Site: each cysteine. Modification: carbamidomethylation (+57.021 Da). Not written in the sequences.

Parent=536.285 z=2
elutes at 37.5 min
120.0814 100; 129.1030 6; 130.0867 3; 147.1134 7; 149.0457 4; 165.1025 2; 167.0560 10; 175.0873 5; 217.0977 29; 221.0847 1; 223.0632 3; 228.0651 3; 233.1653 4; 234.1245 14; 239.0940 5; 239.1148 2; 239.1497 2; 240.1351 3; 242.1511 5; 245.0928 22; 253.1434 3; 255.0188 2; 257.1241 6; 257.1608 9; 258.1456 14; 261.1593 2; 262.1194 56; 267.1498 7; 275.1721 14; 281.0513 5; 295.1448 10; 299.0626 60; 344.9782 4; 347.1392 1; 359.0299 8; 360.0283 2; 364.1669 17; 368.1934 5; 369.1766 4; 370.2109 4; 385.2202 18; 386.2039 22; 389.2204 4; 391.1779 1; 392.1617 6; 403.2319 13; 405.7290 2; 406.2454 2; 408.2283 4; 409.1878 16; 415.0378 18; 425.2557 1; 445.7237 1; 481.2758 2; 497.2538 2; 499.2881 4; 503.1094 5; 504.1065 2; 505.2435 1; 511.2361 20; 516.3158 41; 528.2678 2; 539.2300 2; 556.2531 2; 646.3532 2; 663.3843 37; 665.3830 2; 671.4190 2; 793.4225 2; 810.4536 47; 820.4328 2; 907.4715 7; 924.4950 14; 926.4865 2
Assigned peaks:
m/z 147.1134: y1 +K
m/z 275.1721: y2 +Q
m/z 403.2319: y3 +Q
m/z 516.3158: y4 +I
m/z 663.3843: y5 +F
m/z 810.4536: y6 +F
m/z 405.7290: y6^2
m/z 924.4950: y7 +N
m/z 262.1194: b2 +FN
m/z 409.1878: b3 +F
m/z 556.2531: b4 +F
m/z 129.1030: y1-18
m/z 130.0867: y1-17
m/z 257.1608: y2-18
m/z 258.1456: y2-17
m/z 385.2202: y3-18
m/z 386.2039: y3-17
m/z 499.2881: y4-17
m/z 646.3532: y5-17
m/z 793.4225: y6-17
m/z 907.4715: y7-17
m/z 245.0928: b2-17
m/z 391.1779: b3-18
m/z 392.1617: b3-17
m/z 539.2300: b4-17
m/z 234.1245: a2
m/z 233.1653: internal FI-28
m/z 242.1511: internal IQ
m/z 257.1241: internal QQ
m/z 261.1593: internal FI
m/z 267.1498: internal FF-28
m/z 295.1448: internal FF
m/z 370.2109: internal IQQ
m/z 389.2204: internal FIQ
m/z 408.2283: internal FFI
m/z 120.0814: imm F
Proposed peptide: FNFFIQQK - 0.99
Elemental formula: C53H74N12O12
Matched intensity: 68%
Protein match: Presenilin-associated rhomboid-like protein, mitochondrial (PARL, Q9H300)
Residues: 43-50
Organism: Homo sapiens
Neutral mass: 1070.555 Da
Residues the ladder does not order: none

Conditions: This sample is of Homo sapiens origin. The digest was prepared with trypsin. Fragmentation was done with HCD.